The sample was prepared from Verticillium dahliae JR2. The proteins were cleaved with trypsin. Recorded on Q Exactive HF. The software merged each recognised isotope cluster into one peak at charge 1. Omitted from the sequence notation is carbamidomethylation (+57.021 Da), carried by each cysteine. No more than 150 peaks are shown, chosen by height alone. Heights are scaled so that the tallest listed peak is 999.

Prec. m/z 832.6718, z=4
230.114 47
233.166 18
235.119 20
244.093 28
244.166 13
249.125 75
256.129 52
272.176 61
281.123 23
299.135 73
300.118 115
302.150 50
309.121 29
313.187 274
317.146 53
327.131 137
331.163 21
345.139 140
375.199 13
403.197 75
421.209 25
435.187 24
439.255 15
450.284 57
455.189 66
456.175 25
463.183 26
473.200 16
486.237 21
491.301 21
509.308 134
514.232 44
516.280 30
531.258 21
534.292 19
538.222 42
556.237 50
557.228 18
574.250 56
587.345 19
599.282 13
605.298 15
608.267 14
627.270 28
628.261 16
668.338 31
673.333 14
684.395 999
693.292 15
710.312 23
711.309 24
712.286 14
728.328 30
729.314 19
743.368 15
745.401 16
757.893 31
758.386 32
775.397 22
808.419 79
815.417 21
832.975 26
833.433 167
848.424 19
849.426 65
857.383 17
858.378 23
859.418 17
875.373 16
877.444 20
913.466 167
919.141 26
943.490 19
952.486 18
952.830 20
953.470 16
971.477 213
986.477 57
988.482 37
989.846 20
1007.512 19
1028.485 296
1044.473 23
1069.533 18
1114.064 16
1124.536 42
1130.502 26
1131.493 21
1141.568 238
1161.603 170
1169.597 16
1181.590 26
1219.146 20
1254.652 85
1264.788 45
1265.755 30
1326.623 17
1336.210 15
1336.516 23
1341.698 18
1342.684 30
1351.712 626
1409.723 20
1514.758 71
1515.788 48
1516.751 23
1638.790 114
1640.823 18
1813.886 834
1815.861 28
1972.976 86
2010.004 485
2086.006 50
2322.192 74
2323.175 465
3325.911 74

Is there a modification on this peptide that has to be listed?
Yes, modified as follows: acetylation on the N-terminus.

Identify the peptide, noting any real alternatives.
[Acetyl]-SNTQTATFIPSKPVPSDYPLIDNDPHFKR (high)

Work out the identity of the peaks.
[(684.395, "y5"), (1813.886, "b17"), (1351.712, "y11"), (2010.004, "y17"), (1028.485, "y8"), (313.187, "PSK internal"), (1141.568, "y9"), (1161.603, "y20 2+"), (913.466, "y7"), (345.139, "b3"), (327.131, "b3-H2O"), (509.308, "PSKPV internal"), (300.118, "PSD internal"), (1254.652, "y10"), (249.125, "TF internal"), (2322.192, "y20"), (1514.758, "b14"), (455.189, "b4-H2O"), (450.284, "y3"), (574.250, "b5"), (317.146, "a3"), (556.237, "b5-H2O"), (230.114, "TQ internal"), (1124.536, "y9-NH3"), (988.482, "b9-H2O"), (757.893, "b14 2+"), (728.328, "b7-H2O"), (627.270, "b6-H2O"), (244.093, "b2"), (463.183, "PSDY internal"), (456.175, "b4-NH3"), (421.209, "TATF internal"), (815.417, "y13 2+"), (331.163, "TQT internal"), (235.119, "PH internal"), (587.345, "y4"), (729.314, "b7-NH3"), (557.228, "b5-NH3"), (952.486, "y25 3+"), (628.261, "b6-NH3"), (875.373, "b8-H2O"), (473.200, "b4"), (439.255, "PLID internal"), (605.298, "y15 3+")]

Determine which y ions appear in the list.
y3, y4, y5, y7, y8, y9, y10, y11, y13, y15, y17, y20 and y25.

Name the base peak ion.
m/z 684.395 = y5; the last 5 residues (PHFKR), charge 1+.

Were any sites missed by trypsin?
Yes; the enzyme missed 1, after K28.